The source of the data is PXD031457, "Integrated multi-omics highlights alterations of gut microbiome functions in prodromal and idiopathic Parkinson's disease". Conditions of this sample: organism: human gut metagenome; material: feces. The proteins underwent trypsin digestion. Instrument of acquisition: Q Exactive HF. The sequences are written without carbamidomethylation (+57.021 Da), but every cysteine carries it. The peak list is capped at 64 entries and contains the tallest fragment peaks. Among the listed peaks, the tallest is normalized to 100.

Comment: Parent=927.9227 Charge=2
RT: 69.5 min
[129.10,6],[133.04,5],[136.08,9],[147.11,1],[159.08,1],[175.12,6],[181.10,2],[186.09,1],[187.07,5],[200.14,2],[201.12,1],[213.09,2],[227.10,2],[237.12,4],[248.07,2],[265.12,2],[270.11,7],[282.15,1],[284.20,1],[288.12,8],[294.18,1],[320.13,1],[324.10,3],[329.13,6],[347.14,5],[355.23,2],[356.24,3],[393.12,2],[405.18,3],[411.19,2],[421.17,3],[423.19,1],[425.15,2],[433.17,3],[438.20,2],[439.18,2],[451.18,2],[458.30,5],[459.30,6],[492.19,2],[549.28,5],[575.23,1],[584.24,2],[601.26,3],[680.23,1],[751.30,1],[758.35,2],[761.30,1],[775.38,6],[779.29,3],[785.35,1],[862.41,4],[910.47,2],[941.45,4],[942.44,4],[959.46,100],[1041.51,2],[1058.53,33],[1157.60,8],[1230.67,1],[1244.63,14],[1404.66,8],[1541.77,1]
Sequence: GETYCSVVPSPEMTAAR, 99%
Elemental formula: C77H123N21O28S2; Calculated mass: 1853.8288 Da; Error: +1.1 ppm; Intensity explained: 80%; Bond coverage: 11 of 16; Neutral mass: 1853.831 Da; Residues whose order the peaks leave open: G1-E2, P11-E12, M13-A16
Annotation:
959.46 → y9
1058.53 → y10
1244.63 → y12
136.08 → immonium Y
288.12 → b3
1157.60 → y11
1404.66 → y13
270.11 → b3-H2O
175.12 → y1
775.38 → y7
329.13 → internal-CSV-H2O
549.28 → y5
133.04 → immonium C(cam)
347.14 → internal-CSV
187.07 → b2
862.41 → y8
237.12 → internal-TY-CO
942.44 → y9-NH3
941.45 → y9-H2O
601.26 → internal-PEMTAA
324.10 → internal-YC
411.19 → internal-PSPE
227.10 → internal-PE
425.15 → internal-TYC
248.07 → internal-CS
265.12 → internal-TY
758.35 → y7-NH3
1041.51 → y10-NH3
451.18 → b4
423.19 → a4
159.08 → a2
680.23 → b6-H2O
282.15 → internal-PSP